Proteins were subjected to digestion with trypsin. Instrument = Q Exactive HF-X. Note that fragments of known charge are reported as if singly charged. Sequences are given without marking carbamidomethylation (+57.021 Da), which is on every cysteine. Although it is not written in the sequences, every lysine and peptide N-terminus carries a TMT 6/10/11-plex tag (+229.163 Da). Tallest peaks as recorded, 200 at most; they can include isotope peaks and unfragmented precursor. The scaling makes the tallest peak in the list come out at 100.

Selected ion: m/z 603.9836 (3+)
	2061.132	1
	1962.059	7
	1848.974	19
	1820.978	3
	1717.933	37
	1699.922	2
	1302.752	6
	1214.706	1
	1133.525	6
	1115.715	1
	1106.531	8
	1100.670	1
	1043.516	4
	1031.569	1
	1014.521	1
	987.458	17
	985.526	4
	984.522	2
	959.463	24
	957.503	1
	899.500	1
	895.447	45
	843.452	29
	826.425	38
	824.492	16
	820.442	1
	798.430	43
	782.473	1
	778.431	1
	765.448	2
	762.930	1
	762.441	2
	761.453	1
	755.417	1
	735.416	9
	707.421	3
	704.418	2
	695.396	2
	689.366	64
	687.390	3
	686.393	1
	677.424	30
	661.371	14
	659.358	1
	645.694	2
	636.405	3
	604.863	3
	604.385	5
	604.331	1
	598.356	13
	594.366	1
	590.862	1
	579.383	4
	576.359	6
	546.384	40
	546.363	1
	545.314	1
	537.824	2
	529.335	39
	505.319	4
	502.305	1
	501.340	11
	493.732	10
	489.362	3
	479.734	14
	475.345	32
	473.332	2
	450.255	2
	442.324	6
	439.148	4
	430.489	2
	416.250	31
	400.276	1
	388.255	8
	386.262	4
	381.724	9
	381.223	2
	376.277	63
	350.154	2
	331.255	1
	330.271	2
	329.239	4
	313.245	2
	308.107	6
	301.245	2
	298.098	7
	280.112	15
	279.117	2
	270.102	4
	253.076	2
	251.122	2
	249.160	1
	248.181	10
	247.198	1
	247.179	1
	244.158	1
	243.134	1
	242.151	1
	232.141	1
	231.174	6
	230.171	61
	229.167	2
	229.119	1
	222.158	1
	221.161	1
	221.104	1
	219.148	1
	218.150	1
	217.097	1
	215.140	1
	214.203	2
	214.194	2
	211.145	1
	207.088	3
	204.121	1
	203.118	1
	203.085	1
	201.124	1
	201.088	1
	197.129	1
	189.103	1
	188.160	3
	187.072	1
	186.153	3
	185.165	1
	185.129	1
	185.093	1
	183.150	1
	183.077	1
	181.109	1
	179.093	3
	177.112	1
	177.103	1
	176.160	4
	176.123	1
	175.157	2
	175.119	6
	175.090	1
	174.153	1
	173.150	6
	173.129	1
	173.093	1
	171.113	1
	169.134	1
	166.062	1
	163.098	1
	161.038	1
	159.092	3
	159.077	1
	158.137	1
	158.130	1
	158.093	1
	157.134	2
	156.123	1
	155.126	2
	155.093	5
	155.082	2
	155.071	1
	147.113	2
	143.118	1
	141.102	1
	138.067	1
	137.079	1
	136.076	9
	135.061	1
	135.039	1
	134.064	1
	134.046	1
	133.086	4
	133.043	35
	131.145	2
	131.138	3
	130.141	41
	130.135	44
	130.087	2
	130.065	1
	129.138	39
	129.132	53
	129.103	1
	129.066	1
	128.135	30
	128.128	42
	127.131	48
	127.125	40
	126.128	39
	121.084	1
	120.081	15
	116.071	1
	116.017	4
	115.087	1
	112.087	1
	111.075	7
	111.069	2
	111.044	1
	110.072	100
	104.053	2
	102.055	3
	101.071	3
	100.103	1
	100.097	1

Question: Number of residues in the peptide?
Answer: Peptide length = 10 residues.

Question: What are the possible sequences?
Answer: WICHCFMAVK (firm, 99%)

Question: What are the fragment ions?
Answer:
m/z 104.05: imm. M
m/z 110.07: imm. H
m/z 111.08: imm. H 13C
m/z 120.08: imm. F
m/z 121.08: imm. F 13C
m/z 126.13: tag reporter
m/z 127.13: tag reporter
m/z 127.13: tag reporter
m/z 128.13: tag reporter
m/z 128.14: tag reporter
m/z 129.13: tag reporter
m/z 129.14: tag reporter
m/z 130.14: tag reporter
m/z 130.14: tag reporter
m/z 131.14: tag reporter
m/z 131.15: tag reporter
m/z 133.04: imm. C(cam)
m/z 134.05: imm. C(cam) 13C
m/z 143.12: internal-AV-CO
m/z 159.09: imm. W
m/z 171.11: internal-AV
m/z 175.09: internal-MA-CO
m/z 203.09: internal-MA
m/z 230.17: tag ion
m/z 231.17: tag ion 13C
m/z 251.12: internal-FM-CO
m/z 270.10: internal-CH-CO
m/z 279.12: internal-FM
m/z 280.11: internal-CF-CO
m/z 298.10: internal-CH
m/z 308.11: internal-CF
m/z 350.15: internal-FMA
m/z 376.28: y1
m/z 388.26: a1
m/z 416.25: b1
m/z 439.15: internal-CFM
m/z 475.35: y2
m/z 493.73: b5++
m/z 501.34: a2
m/z 529.34: b2
m/z 546.38: y3
m/z 661.37: a3
m/z 677.42: y4
m/z 689.37: b3
m/z 798.43: a4
m/z 824.49: y5
m/z 826.43: b4
m/z 984.52: y6
m/z 1133.53: b6

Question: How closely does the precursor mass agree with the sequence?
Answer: Expected m/z 603.9837; deviation -0.2 ppm.

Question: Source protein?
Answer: Protein numb homolog (NUMB, P49757), residues 139 to 148.

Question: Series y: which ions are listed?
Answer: y1, y2, y3, y4, y5 and y6.